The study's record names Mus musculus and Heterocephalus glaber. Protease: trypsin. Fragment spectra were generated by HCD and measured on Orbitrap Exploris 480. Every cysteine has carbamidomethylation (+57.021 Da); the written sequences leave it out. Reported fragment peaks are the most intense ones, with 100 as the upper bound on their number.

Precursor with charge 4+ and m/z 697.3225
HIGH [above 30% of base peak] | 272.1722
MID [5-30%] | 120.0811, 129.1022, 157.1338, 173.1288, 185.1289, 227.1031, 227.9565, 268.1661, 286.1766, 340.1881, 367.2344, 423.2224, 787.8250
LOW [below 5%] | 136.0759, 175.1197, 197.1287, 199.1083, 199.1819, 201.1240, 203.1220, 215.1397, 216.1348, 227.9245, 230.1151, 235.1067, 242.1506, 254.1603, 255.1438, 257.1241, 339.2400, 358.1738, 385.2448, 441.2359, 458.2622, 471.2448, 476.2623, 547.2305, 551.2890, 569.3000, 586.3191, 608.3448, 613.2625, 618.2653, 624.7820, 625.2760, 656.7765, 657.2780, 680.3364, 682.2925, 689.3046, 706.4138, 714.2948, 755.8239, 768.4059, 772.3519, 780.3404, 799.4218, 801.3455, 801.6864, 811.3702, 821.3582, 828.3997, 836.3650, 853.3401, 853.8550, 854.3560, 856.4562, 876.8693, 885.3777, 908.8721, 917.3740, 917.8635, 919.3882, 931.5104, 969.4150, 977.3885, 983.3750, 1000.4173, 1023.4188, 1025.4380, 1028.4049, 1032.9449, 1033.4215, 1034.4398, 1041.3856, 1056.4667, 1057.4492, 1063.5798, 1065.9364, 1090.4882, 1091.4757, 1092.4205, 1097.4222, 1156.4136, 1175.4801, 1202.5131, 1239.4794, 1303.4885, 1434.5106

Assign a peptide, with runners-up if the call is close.
ALTVPELTQQMFDSKNM(ox)M(ox)AACDPR (0.99)

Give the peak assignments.
120.0811: imm. F
157.1338: a2
173.1288: internal TV-CO
175.1197: y1
185.1289: b2
197.1287: internal VP
199.1083: internal PE-CO
201.1240: internal TV
215.1397: internal LT
216.1348: internal SK
227.1031: internal PE
230.1151: internal TQ
254.1603: y2-H2O
255.1438: y2-NH3
257.1241: internal QQ
268.1661: b3-H2O
272.1722: y2
286.1766: b3
340.1881: internal PEL
358.1738: internal TQQ
367.2344: b4-H2O
385.2448: b4
441.2359: internal PELT
547.2305: y4
613.2625: y10^2
618.2653: y5
624.7820: y11-CH4SO^2
656.7765: y11^2
657.2780: y11^2 isotope
682.2925: y12-CH4SO^2
689.3046: y6
706.4138: b7-H2O
714.2948: y12^2
755.8239: y13-CH4SO^2
787.8250: y13^2
801.3455: y20^3
801.6864: y20^3 isotope
853.3401: y14^2
885.3777: y15-CH4SO^2
917.3740: y15^2
983.3750: y8
1023.4188: y17-NH3^2
1033.4215: y9-CH4SO
1063.5798: b10-H2O
1097.4222: y9